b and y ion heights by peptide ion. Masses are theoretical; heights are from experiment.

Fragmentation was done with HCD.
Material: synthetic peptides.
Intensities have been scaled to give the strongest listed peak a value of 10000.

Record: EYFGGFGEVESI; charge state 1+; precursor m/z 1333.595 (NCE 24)
554.22 (1100) (b5) | 633.31 (1300) (y6) | 701.29 (2400) (b6)
758.31 (1300) (b7) | 780.38 (1500) (y7) | 837.40 (2000) (y8)
887.36 (5000) (b8) | 894.42 (4600) (y9) | 986.43 (10000) (b9)
1041.49 (4600) (y10) | 1115.47 (8799) (b10)

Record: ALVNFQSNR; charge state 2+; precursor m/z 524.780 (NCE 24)
175.12 (300) (y1) | 185.13 (7798) (b2) | 284.20 (2600) (b3)
289.16 (500) (y2) | 326.16 (200) (y5^2) | 376.19 (2600) (y3)
383.19 (700) (y6^2) | 398.24 (800) (b4) | 432.72 (5400) (y7^2)
489.26 (900) (y8^2) | 504.25 (3601) (y4) | 545.31 (700) (b5)
651.32 (4099) (y5) | 673.37 (200) (b6) | 765.36 (10000) (y6)
864.43 (6099) (y7)

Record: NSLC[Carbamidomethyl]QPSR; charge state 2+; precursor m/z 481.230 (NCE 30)
175.12 (2100) (y1) | 202.08 (1700) (b2) | 315.17 (1500) (b3)
324.15 (400) (y5^2) | 359.20 (3401) (y3) | 380.69 (400) (y6^2)
487.26 (2100) (y4) | 647.29 (10000) (y5) | 760.38 (2300) (y6)
847.41 (300) (y7)

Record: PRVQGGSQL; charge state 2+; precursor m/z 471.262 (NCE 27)
132.10 (4399) (y1) | 254.16 (1500) (b2) | 260.16 (1700) (y2)
298.17 (1000) (b6^2) | 341.69 (2700) (b7^2) | 347.19 (400) (y3)
353.23 (1200) (b3) | 405.71 (8101) (b8^2) | 461.24 (700) (y5)
481.29 (5298) (b4) | 538.31 (2100) (b5) | 595.33 (5601) (b6)
682.36 (9199) (b7) | 810.42 (10000) (b8)